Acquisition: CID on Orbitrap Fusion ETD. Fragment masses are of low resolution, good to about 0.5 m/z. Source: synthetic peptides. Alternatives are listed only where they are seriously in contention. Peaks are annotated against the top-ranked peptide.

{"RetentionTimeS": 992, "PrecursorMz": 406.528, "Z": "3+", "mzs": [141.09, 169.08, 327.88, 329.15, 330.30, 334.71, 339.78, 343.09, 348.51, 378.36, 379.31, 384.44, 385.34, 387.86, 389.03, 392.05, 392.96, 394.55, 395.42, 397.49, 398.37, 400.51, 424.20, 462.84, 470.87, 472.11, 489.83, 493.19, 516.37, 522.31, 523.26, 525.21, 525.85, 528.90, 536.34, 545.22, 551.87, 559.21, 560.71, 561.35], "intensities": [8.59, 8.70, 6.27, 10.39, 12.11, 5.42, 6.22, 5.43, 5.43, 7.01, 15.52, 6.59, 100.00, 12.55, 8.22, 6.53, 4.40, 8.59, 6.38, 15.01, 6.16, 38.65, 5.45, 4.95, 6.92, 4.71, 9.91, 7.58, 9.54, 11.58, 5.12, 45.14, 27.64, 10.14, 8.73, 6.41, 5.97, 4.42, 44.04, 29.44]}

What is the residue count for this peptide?
Its length is 11 residues.

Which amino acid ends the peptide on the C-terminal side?
Lysine, K.

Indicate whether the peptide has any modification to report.
Yes, modified as follows: oxidation on M10.

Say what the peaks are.
  522.31 y_4
  330.30 y_5^2 +H
  424.20 y_7^2 +TS
  489.83 y_8^2 +M
  525.21 y_9^2 +A
  560.71 y_10^2 +A
  169.08 b_2 +PA
  559.21 b_6
  462.84 b_9^2 +HDL
  536.34 b_10^2 +M[Oxidation]
  516.37 y_9-18^2
  141.09 a_2
  400.51 precursor-18^3
  523.26 y_4+i

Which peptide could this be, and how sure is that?
PAAMTSHDLM[Oxidation]K 99%